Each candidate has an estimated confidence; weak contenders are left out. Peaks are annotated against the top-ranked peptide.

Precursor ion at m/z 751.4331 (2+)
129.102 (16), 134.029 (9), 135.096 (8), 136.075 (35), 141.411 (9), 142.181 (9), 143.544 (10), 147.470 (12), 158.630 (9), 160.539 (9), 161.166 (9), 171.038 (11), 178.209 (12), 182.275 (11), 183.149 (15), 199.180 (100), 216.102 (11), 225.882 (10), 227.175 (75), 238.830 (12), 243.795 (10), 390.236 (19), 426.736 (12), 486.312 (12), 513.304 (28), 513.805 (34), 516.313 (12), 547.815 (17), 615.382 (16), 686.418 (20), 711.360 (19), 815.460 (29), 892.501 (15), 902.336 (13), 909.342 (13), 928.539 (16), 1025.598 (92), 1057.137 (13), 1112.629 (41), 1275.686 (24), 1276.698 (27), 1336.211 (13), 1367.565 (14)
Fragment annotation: y1-H2O (129.10), immonium Y (136.08), a2 (199.18), b2 (227.18), b3 (390.24), y10++ (513.30), y10++ iso1 (513.81), y5 (516.31), y11-H2O++ (547.82), y6 (615.38), y7 (686.42), y8 (815.46), y9 (928.54), y10 (1025.60), y11 (1112.63), y12 (1275.69), y12 iso1 (1276.70)
Best candidate: ILYSPLEAVNIAAK, probability 99%
PTMs: none; Elemental formula: C70H116N16O20; Theoretical neutral mass: 1500.8552 Da; Precursor mass error: -2.4 ppm; Matched intensity: 67%; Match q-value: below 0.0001; Protein's organism: Flavobacterium johnsoniae; Order not fixed by the main ion series: N10-K14

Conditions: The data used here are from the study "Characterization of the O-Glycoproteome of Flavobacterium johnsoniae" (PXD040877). The origin of the sample is Flavobacterium johnsoniae UW101. Sample conditions: strain: UW101; extract: SDS-PAGE gel bands, trypsin digest. The enzyme used for digestion was trypsin. Measurements were performed with Orbitrap Fusion Lumos as the instrument.